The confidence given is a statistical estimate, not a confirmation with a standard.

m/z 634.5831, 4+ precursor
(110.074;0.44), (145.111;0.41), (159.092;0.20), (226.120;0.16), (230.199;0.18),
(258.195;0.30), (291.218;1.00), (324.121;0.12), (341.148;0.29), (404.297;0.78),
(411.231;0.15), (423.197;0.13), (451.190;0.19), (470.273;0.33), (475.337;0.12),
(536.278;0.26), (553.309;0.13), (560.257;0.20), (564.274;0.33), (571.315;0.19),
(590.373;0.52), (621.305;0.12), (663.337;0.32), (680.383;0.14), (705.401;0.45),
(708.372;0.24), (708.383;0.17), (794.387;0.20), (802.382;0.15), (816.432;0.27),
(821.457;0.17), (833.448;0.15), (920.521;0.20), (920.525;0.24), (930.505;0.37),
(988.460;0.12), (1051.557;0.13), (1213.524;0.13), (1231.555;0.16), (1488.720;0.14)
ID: [iTRAQ4plex]-IPDTHLVMHGSSSVPQDWLK[iTRAQ4plex]
Reliability: 99%
Formula: C108[13C]6H179N29[15N]2O32S
Precursor mass error: -6.4 ppm
Explained intensity: 73%
Bonds covered: 13 of 19
Neutral mass: 2534.303 Da
Residues whose order the peaks leave open: P2-D3, H9-V14
Interpreted peaks: y1 291.22, y2 404.30, y3 590.37, y4 705.40, y5 833.45, y6 930.51, b1 258.20, b3 470.27, b4 571.32, b5 708.38, b6 821.46, b6^2 411.23, b7 920.53, b8 1051.56, y5-NH3 816.43, b4-H2O 553.31, b13-H2O 1488.72, b14-H2O^2 794.39, a1 230.20, a5 680.38, internal PDTH 451.19, internal PDTHL 564.27, internal PDTHLV 663.34, imm(H) 110.07, imm(W) 159.09

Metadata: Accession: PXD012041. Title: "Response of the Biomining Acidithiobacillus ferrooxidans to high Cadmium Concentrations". The sample is from Acidithiobacillus ferrooxidans ATCC 53993. Proteins were cut into peptides with trypsin. Spectra were acquired on TripleTOF 5600.